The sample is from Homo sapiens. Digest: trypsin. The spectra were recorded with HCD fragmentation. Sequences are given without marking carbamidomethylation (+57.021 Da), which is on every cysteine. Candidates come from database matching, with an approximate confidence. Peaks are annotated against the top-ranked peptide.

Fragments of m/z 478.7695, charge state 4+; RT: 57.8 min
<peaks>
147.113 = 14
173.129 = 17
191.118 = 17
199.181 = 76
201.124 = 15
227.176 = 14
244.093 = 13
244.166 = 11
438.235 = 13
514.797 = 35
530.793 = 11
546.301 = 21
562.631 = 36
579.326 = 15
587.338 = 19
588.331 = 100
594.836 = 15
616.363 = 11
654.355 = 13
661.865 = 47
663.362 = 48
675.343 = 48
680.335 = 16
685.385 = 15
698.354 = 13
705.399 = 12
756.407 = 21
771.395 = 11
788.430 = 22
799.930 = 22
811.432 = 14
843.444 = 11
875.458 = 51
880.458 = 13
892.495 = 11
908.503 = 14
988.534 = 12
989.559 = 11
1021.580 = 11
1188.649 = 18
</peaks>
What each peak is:
147.113 y1 +K
546.301 y4 +ERN
675.343 y5 +E
788.430 y6 +L
875.458 y7 +S
438.235 y7++
988.534 y8 +L
1188.649 y10 +SL
594.836 y10++
663.362 y11++ +H
756.407 y13++ +SV
799.930 y14++ +S
843.444 y15++ +S
562.631 y15+++
227.176 b2 +LL
587.338 b6
811.432 b8 +HS
771.395 y6-NH3
654.355 y11-H2O++
199.181 a2
173.129 internal LS-CO
201.124 internal LS
Candidate peptides:
1) LLSSSVHSLLSLEERNK [99%]
Modified residues: none
Calculated mass: 1911.0425 Da
Error: +3.3 ppm
Bonds covered: 12 of 16
Species: Homo sapiens
Order not fixed by the main ion series: S5-V6, E14-N16